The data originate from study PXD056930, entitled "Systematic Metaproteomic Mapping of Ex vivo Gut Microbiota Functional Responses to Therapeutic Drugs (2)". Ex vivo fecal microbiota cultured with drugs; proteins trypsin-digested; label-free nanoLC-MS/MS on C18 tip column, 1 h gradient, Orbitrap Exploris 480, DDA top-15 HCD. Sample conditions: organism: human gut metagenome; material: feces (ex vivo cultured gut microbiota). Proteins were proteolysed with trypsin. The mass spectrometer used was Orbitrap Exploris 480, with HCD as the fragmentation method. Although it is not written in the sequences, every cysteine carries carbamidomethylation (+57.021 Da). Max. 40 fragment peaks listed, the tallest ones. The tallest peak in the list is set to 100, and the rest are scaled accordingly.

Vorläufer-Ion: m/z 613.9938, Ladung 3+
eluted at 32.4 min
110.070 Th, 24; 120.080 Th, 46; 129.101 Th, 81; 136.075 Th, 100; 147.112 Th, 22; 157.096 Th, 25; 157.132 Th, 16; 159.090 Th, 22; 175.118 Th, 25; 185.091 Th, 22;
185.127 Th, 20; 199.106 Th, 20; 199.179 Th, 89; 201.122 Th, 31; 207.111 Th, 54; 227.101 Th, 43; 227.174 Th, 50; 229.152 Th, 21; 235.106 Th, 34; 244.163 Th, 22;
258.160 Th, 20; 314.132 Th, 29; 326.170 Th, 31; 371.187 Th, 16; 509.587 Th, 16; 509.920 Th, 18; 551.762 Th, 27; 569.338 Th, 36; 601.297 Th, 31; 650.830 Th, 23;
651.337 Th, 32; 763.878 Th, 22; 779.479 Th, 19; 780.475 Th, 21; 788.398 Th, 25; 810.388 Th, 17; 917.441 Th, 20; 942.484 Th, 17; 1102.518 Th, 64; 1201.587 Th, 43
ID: ILSPEVVGQEHYEIAR
Estimated confidence: high, 99%
Mods: none | Chemical formula: C82H130N22O26 | Precursor error: +3.8 ppm | Explained intensity: 72% | Backbone bonds with an ion: 9 of 15 | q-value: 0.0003
Identified fragments:
175.118 y1
651.337 y5
788.398 y6
917.441 y7
1102.518 y9
551.762 y9^2
1201.587 y10
601.297 y10^2
650.830 y11^2
763.878 y13^2
509.587 y13^3
227.174 b2
199.179 a2
129.101 internal VG-CO
157.096 internal VG
157.132 internal IA-CO
185.091 internal SP
185.127 internal IA
199.106 internal PE-CO
201.122 internal LS
227.101 internal PE
314.132 internal SPE
326.170 internal PEV
110.070 imm. H
136.075 imm. Y
509.920 y13^3+i